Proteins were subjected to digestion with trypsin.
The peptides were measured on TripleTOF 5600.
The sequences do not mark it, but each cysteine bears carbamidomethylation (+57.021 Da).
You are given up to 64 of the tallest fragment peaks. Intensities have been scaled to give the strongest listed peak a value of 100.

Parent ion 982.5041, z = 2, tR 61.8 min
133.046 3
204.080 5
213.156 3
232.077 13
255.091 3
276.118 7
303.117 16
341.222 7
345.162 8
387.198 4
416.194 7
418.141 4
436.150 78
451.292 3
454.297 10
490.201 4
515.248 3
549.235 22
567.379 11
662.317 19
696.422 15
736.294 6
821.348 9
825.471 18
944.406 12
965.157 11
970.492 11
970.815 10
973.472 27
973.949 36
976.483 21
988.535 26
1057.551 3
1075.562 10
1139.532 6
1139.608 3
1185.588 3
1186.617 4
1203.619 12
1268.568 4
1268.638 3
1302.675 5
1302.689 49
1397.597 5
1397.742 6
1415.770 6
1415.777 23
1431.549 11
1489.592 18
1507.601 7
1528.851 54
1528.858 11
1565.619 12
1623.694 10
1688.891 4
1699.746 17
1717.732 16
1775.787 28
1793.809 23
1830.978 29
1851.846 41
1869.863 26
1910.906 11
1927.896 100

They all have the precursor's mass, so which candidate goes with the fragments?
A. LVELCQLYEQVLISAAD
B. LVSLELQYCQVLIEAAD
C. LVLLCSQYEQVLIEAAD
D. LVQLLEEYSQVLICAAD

D.

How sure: confident, 99%
Fragment matches: 204.080 -> int CA-28 | 213.156 -> b2 | 232.077 -> int CA | 276.118 -> y3 | 341.222 -> b3 | 416.194 -> int ICAA | 418.141 -> y4-18 | 436.150 -> y4 | 454.297 -> b4 | 549.235 -> y5 | 567.379 -> b5 | 662.317 -> y6 | 696.422 -> b6 | 825.471 -> b7 | 976.483 -> y9 | 988.535 -> b8 | 1057.551 -> b9-18 | 1075.562 -> b9 | 1139.532 -> y10 | 1186.617 -> b10-17 | 1203.619 -> b10 | 1268.568 -> y11 | 1302.689 -> b11 | 1397.742 -> b12-18 | 1415.777 -> b12 | 1528.858 -> b13 | 1688.891 -> b14 | 1830.978 -> b16